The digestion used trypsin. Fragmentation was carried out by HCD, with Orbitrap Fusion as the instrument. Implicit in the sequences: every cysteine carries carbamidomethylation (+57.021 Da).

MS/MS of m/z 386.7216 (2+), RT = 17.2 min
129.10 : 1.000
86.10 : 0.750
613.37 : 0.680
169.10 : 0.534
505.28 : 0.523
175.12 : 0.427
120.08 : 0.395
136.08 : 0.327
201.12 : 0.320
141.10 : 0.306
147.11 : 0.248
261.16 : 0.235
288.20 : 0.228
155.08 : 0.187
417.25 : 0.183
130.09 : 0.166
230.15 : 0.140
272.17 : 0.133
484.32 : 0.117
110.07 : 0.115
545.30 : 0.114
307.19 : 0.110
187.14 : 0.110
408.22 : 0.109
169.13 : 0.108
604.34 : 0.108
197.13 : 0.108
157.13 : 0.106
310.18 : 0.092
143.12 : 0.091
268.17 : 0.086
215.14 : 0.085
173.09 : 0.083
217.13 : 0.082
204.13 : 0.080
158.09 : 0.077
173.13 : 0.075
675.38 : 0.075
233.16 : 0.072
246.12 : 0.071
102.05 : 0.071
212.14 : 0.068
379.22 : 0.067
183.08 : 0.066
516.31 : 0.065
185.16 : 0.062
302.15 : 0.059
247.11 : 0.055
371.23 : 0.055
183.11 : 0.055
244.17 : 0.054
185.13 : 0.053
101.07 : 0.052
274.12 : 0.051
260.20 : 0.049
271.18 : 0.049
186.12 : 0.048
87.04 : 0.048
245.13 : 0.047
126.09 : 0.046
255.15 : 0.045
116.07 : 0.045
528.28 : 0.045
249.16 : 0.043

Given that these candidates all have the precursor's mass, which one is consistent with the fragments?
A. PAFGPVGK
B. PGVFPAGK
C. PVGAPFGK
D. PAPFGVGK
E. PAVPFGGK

Candidate E. Matched b and y ion counts: 5 for A, 4 for B, 4 for C, 5 for D and 9 for E.

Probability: 0.99
Peak labels: 147.11 (y(1)), 204.13 (y(2)), 261.16 (y(3)), 408.22 (y(4)), 505.28 (y(5)), 604.34 (y(6)), 675.38 (y(7)), 169.10 (b(2)), 268.17 (b(3)), 129.10 (y(1)-H2O), 130.09 (y(1)-NH3), 186.12 (y(2)-H2O), 141.10 (a(2)), 302.15 (int. PFG), 120.08 (imm. F)